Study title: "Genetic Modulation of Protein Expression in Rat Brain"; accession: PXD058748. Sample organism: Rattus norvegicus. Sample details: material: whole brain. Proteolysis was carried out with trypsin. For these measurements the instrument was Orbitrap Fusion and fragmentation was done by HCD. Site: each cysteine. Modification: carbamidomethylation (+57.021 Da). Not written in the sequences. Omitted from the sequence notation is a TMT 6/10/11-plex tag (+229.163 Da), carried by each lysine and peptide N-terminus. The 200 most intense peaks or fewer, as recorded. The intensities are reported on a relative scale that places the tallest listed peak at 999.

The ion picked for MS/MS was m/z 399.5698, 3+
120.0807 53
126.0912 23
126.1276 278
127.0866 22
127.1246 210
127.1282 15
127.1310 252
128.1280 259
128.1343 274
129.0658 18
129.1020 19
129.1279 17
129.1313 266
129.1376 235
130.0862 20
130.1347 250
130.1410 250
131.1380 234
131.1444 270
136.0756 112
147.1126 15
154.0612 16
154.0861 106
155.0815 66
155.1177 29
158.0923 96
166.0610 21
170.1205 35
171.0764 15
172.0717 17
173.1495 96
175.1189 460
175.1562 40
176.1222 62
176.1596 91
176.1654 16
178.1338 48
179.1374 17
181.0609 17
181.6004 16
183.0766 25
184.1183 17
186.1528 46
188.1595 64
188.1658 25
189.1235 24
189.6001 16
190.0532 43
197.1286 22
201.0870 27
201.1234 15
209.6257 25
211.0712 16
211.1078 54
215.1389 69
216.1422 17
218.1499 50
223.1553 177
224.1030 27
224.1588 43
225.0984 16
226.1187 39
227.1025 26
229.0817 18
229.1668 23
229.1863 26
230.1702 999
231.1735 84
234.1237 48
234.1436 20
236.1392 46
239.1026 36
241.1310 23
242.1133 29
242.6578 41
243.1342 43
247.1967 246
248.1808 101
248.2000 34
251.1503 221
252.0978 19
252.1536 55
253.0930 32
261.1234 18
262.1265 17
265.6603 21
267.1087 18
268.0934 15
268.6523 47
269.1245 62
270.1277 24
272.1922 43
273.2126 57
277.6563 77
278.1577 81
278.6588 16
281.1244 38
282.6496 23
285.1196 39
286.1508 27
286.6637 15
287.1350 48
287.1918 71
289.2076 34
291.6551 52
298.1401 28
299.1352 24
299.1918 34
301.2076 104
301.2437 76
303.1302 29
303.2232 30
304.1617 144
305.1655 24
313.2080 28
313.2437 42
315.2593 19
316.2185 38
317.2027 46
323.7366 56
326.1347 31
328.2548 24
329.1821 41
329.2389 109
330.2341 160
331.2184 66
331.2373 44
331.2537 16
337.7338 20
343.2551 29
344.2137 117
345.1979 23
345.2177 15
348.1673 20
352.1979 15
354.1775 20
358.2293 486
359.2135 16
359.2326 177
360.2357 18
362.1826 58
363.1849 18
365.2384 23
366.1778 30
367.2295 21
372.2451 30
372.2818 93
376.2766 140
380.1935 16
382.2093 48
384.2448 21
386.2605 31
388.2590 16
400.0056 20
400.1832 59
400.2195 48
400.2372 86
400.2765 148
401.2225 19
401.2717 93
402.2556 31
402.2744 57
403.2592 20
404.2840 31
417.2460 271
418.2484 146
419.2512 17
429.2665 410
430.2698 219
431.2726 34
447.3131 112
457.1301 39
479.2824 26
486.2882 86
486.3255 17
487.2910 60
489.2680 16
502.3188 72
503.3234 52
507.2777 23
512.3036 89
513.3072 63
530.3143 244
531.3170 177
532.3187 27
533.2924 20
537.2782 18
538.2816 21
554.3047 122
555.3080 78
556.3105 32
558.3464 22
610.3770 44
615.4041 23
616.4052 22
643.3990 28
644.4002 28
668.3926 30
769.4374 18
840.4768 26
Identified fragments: 126.1276 [tag reporter], 127.1246 [tag reporter], 127.1282 [tag reporter], 127.1310 [tag reporter], 128.1280 [tag reporter], 128.1343 [tag reporter], 129.1279 [tag reporter], 129.1313 [tag reporter], 129.1376 [tag reporter], 130.1347 [tag reporter], 130.1410 [tag reporter], 131.1380 [tag reporter], 131.1444 [tag reporter], 158.0923 [y1-NH3], 175.1189 [y1], 176.1222 [y1 isotope], 230.1702 [intact tag], 231.1735 [intact tag isotope], 268.6523 [y4-H2O++], 277.6563 [y4++], 286.1508 [y2-H2O], 287.1350 [y2-NH3], 304.1617 [y2], 305.1655 [y2 isotope], 330.2341 [a1], 331.2373 [a1 isotope], 352.1979 [int(TLH)], 358.2293 [b1], 359.2326 [b1 isotope], 360.2357 [b1 2nd isotope], 362.1826 [int(HLE-H2O)], 363.1849 [int(HLE-H2O) isotope], 380.1935 [int(HLE)], 401.2717 [a2], 417.2460 [y3], 418.2484 [y3 isotope], 419.2512 [y3 2nd isotope], 429.2665 [b2], 430.2698 [b2 isotope], 431.2726 [b2 2nd isotope], 502.3188 [a3], 512.3036 [b3-H2O], 513.3072 [b3-H2O isotope], 530.3143 [b3], 531.3170 [b3 isotope], 532.3187 [b3 2nd isotope], 537.2782 [y4-NH3], 554.3047 [y4], 555.3080 [y4 isotope], 556.3105 [y4 2nd isotope], 615.4041 [a4], 643.3990 [b4]
Candidate: QATLHLER
Confidence: 99%
Theoretical neutral mass: 1195.6876 Da; Precursor error: -0.0 ppm; Matched intensity: 56%; Backbone bonds with an ion: 7 of 7; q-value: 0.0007; Measured neutral mass: 1195.688 Da; Stretches of unproven order: none